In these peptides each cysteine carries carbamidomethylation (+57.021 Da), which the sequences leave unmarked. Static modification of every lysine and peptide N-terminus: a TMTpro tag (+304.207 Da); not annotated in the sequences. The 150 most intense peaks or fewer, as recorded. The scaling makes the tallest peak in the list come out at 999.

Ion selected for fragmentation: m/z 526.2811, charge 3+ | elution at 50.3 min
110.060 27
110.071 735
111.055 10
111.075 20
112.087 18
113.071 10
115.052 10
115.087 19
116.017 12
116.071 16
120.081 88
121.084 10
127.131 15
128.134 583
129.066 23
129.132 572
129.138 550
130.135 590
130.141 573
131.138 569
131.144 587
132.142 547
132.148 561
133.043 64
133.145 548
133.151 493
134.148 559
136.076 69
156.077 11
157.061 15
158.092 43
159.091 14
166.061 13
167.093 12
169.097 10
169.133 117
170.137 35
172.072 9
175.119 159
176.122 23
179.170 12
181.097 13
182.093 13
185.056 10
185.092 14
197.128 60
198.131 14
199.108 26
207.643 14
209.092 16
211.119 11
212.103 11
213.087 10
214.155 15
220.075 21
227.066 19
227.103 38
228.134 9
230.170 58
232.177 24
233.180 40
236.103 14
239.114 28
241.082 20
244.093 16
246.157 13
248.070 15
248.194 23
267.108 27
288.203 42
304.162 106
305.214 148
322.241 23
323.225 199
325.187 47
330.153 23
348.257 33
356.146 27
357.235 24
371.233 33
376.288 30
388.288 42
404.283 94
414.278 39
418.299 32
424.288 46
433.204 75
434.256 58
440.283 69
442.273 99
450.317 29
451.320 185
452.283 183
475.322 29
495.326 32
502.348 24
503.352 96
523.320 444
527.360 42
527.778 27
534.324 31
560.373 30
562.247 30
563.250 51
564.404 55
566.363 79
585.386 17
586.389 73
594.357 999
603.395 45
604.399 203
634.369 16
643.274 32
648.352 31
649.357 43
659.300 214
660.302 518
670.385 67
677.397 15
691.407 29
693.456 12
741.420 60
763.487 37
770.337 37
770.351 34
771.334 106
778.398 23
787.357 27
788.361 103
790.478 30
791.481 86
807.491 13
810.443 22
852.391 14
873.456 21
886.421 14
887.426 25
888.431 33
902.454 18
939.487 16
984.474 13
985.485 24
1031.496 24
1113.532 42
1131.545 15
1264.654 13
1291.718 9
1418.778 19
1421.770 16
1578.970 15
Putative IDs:
1. FAAPVQPEEER | firm, 99%
Chemical formula: C64[13C]7H110N16[15N]2O22
Monoisotopic mass: 1575.8218 Da
Mass error: -0.2 ppm
Cleavages seen: 10 of 10
Protein match: Microtubule-associated protein 2 (Map2, P15146)
Location: 1318-1328
Order not fixed by the main ion series: none
Fragment ions:
Imm-R-NH3: 112.087
Imm-F: 120.081
Imm-F iso1: 121.084
tag reporter: 127.131
tag reporter: 128.134
tag reporter: 129.132
tag reporter: 129.138
tag reporter: 130.135
tag reporter: 130.141
tag reporter: 131.138
tag reporter: 131.144
tag reporter: 132.142
tag reporter: 132.148
tag reporter: 133.145
tag reporter: 133.151
tag reporter: 134.148
y1-NH3: 158.092
y1: 175.119
y1 iso1: 176.122
y2: 304.162
whole tag: 305.214
int. PVQ: 325.187
y5++: 330.153
int. PEE: 356.146
a1: 424.288
y3: 433.204
b1: 452.283
a2: 495.326
b2: 523.320
y4: 562.247
a3: 566.363
b3: 594.357
y5: 659.300
b4: 691.407
y6-NH3: 770.337
y6: 787.357
b5: 790.478
y7: 886.421

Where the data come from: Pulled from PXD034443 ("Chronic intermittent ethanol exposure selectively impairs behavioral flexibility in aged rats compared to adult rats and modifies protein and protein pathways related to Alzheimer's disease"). This sample is of Rattus norvegicus origin. Sample conditions: material: hippocampus; time: aged (70 weeks old at start); tmt mix: ethanol gavage and water gavage rats; fraction: 20. Digestion of the proteins employed trypsin. MS/MS acquired on Q Exactive HF.